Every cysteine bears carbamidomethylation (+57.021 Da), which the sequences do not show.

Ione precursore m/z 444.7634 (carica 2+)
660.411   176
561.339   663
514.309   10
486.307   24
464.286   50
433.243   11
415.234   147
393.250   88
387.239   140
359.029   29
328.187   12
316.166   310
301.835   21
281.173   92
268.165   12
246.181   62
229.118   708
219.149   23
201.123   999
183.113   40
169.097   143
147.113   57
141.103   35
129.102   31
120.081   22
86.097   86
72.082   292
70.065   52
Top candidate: DLVPAFVK
Reliability: 99%
Not ruled out: -
Mods: none
Molecular formula: C43H69N9O11
Precursor error: +0.7 ppm
Backbone bonds with an ion: 6 of 7
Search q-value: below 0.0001
Protein's organism: Sordaria macrospora
Observed mass: 887.512 Da
Stretches of unproven order: D1-L2
Explained peaks:
y1	147.113
y2	246.181
y3	393.250
y4	464.286
y5	561.339
y5^2	281.173
y6	660.411
b2	229.118
b3	328.187
y1-18	129.102
a2	201.123
int(PA-28)	141.103
int(PA)	169.097
int(VPA)	268.165
int(PAF)	316.166
int(VPAF)	415.234
imm P	70.065
imm V	72.082
imm L/I	86.097
imm F	120.081

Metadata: Sample source (organism): Sordaria macrospora. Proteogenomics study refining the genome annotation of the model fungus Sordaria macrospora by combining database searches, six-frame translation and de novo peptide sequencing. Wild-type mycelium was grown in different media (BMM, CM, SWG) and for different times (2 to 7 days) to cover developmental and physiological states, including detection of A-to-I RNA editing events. Experimental condition: strain: R19027 (wild type); genotype: wild type; genome: PRJNA391581; material: mycelium; time: 7 days; medium: BMM liquid medium; method: trypsin digestion, pH 8. Proteolysis: trypsin.